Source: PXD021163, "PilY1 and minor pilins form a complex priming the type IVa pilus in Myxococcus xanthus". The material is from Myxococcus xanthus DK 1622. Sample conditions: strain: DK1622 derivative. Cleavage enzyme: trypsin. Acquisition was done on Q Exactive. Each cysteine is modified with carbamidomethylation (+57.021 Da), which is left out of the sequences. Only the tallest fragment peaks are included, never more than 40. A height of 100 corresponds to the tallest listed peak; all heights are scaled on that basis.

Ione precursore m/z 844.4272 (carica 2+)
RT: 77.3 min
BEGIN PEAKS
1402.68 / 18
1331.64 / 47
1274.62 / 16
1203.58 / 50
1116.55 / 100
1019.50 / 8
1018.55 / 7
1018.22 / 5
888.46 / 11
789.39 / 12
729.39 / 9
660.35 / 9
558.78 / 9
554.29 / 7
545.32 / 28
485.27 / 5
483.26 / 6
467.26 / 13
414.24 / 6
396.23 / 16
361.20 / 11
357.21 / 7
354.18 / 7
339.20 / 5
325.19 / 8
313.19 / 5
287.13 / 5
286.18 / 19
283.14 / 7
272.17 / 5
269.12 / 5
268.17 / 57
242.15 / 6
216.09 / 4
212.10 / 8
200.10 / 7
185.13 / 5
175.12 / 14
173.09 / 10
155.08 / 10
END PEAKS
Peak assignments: 361.20: y2; 545.32: y4; 660.35: y5; 789.39: y6; 888.46: y7; 1019.50: y8; 1116.55: y9; 558.78: y9++; 1203.58: y10; 1274.62: y11; 1331.64: y12; 1402.68: y13; 286.18: b3; 357.21: b4; 414.24: b5; 485.27: b6; 268.17: b3-H2O; 339.20: b4-H2O; 396.23: b5-H2O; 467.26: b6-H2O; 554.29: b7-H2O; 242.15: internal LAG; 287.13: internal AGAS; 313.19: internal LAGA
ID: ATLAGASPMVEDAIWR - 99%
PTMs: none | Molecular formula: C74H118N20O23S | Monoisotopic mass: 1686.8399 Da | Matched intensity: 80% | Protein's organism: Myxococcus xanthus | Residues the ladder does not order: A1-L3, A13-I14, W15-R16